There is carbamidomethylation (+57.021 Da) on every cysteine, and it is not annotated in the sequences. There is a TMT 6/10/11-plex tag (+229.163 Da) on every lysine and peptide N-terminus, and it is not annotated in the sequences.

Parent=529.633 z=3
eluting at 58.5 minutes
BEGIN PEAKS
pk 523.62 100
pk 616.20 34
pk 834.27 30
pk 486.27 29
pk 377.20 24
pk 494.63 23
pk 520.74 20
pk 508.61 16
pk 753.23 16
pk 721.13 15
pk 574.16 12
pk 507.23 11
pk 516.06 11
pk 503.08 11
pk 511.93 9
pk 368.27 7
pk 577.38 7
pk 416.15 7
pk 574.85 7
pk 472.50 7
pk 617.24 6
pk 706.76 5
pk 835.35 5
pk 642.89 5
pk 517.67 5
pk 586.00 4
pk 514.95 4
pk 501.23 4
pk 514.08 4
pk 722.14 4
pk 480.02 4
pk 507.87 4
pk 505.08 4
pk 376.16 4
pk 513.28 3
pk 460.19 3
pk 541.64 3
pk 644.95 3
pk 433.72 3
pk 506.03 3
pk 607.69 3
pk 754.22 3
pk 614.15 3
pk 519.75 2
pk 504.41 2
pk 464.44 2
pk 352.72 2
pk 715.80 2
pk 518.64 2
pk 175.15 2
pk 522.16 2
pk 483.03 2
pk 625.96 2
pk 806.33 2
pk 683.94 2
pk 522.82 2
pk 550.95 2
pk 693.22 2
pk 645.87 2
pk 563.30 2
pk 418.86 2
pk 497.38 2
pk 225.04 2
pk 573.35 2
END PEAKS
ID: NTEFIHSLLQR (99%)
Theoretical neutral mass: 1585.8779 Da
Explained intensity: 63%
Source protein: Protein DOP1B (Dop1b, Q3UHQ6)
Protein positions: 1368-1378
Species: Mus musculus
Precursor neutral mass: 1585.877 Da
Stretches of unproven order: N1-E3, S7-L8
Fragment ions:
BEGIN PEAKS
pk 523.62 100 (parent-H2O 3+)
pk 616.20 34 (y5)
pk 834.27 30 (b5)
pk 486.27 29 (b6 2+)
pk 377.20 24 (y6 2+)
pk 494.63 23 (?)
pk 520.74 20 (b7-H2O 2+)
pk 508.61 16 (?)
pk 753.23 16 (y6)
pk 721.13 15 (b4)
pk 574.16 12 (b3)
pk 507.23 11 (y8 2+)
pk 516.06 11 (?)
pk 503.08 11 (?)
pk 511.93 9 (?)
pk 368.27 7 (?)
pk 577.38 7 (?)
pk 416.15 7 (y3)
pk 574.85 7 (?)
pk 472.50 7 (?)
pk 617.24 6 (y5 M+1)
pk 706.76 5 (b10 2+)
pk 835.35 5 (b5 M+1)
pk 642.89 5 (b9 2+)
pk 517.67 5 (?)
pk 586.00 4 (?)
pk 514.95 4 (?)
pk 501.23 4 (?)
pk 514.08 4 (?)
pk 722.14 4 (b4 M+1)
pk 480.02 4 (?)
pk 507.87 4 (?)
pk 505.08 4 (?)
pk 376.16 4 (?)
pk 513.28 3 (?)
pk 460.19 3 (?)
pk 541.64 3 (?)
pk 644.95 3 (?)
pk 433.72 3 (y7 2+)
pk 506.03 3 (?)
pk 607.69 3 (?)
pk 754.22 3 (y6 M+1)
pk 614.15 3 (?)
pk 519.75 2 (?)
pk 504.41 2 (?)
pk 464.44 2 (?)
pk 352.72 2 (?)
pk 715.80 2 (?)
pk 518.64 2 (?)
pk 175.15 2 (?)
pk 522.16 2 (?)
pk 483.03 2 (?)
pk 625.96 2 (?)
pk 806.33 2 (?)
pk 683.94 2 (?)
pk 522.82 2 (?)
pk 550.95 2 (?)
pk 693.22 2 (?)
pk 645.87 2 (?)
pk 563.30 2 (?)
pk 418.86 2 (?)
pk 497.38 2 (?)
pk 225.04 2 (?)
pk 573.35 2 (?)
END PEAKS

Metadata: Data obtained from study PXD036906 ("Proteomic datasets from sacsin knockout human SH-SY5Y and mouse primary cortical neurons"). The sample comes from Mus musculus. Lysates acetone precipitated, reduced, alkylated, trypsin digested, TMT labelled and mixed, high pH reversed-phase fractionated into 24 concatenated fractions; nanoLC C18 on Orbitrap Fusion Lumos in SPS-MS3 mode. Digestion: trypsin. For these spectra the fragmentation method was CID. Fragment masses are of low resolution, good to about 0.5 m/z.